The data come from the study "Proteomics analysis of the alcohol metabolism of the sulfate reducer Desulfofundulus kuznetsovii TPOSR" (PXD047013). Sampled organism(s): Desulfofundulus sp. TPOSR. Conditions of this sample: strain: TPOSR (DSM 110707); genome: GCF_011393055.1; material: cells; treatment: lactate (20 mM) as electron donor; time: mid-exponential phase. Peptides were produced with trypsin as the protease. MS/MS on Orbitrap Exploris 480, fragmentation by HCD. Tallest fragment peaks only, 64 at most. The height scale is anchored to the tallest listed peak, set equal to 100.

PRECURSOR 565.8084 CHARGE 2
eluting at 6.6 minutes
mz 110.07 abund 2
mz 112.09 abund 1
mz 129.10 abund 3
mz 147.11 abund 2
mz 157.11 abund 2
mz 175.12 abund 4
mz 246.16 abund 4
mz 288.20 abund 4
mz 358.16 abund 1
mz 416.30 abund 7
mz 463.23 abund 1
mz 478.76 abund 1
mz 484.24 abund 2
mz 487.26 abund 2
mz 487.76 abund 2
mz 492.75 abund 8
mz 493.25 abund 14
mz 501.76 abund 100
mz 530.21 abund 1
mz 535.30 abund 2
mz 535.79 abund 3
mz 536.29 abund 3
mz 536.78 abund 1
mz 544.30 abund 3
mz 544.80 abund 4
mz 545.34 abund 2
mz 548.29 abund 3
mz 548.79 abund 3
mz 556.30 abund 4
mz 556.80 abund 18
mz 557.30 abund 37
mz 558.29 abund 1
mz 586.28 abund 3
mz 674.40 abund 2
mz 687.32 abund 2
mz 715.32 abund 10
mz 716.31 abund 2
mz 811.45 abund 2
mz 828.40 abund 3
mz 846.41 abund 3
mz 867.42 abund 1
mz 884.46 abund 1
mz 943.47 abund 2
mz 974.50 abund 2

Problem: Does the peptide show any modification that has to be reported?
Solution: No reportable modification.

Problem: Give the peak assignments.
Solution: y1 (147.11), y3 (416.30), y4 (545.34), y6 (811.45), y7 (974.50), y7 2+ (487.76), b4 (586.28), b5 (715.32), b5 2+ (358.16), b6 (828.40), b7 2+ (492.75), y1-H2O (129.10), y7-H2O 2+ (478.76), b7-NH3 2+ (484.24), a5 (687.32), p-H2O 2+ (556.80), p-NH3 2+ (557.30), immonium H (110.07), immonium R-NH3 (112.09)

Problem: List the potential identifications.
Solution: RYHEELRK
Est. probability: 99%

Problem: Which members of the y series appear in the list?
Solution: y1, y3, y4, y6 and y7.

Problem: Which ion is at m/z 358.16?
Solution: The peak at m/z 358.16 is b5 2+: the first 5 residues (RYHEE), charge 2+.

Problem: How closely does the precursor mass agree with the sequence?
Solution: The m/z should be 565.8069 in theory, so the error is +2.7 ppm.